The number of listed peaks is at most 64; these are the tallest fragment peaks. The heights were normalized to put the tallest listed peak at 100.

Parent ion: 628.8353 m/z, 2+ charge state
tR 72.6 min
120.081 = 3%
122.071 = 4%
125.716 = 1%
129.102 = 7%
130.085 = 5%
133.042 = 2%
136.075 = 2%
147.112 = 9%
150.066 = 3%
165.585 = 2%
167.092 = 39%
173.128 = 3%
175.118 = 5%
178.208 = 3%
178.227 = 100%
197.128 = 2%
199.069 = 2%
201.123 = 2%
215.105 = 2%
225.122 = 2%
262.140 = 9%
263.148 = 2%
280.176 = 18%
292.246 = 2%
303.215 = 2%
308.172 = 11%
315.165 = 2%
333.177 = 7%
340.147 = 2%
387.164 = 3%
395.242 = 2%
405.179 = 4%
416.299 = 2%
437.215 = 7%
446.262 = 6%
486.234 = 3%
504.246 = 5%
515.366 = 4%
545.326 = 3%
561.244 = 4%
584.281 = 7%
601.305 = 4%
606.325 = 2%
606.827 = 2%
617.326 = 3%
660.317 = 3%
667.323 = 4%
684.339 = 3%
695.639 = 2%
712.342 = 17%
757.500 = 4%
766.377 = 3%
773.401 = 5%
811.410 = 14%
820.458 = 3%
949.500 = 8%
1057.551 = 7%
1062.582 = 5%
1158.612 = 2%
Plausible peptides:
* [+57.0215]-HIEFQVLADK [80%]
* H[+57.0215]IEFQVLADK [5%]
Same sequence; the site is what is uncertain.
Measured neutral mass: 1255.656 Da
Fragment assignments, taking the likeliest candidate:
| m/z | ion |
|---|---|
| 120.081 | F immonium |
| 129.102 | y1-H2O |
| 130.085 | y1-NH3 |
| 147.112 | y1 |
| 167.092 | a1 |
| 262.140 | y2 |
| 280.176 | a2 |
| 308.172 | b2 |
| 315.165 | y3-H2O |
| 333.177 | y3 |
| 387.164 | int EFQ-H2O |
| 405.179 | int EFQ |
| 437.215 | b3 |
| 446.262 | y4 |
| 504.246 | int EFQV |
| 545.326 | y5 |
| 584.281 | b4 |
| 712.342 | b5 |
| 811.410 | b6 |
| 820.458 | y7 |
| 949.500 | y8 |
| 1062.582 | y9 |

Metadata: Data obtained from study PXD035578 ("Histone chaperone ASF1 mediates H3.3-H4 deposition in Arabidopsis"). The biological material was derived from Arabidopsis thaliana. Sample details: strain: Col-0; method: IP-MS, 140 min gradient, Orbitrap. Digestion enzyme: trypsin. Peptide fragmentation: HCD.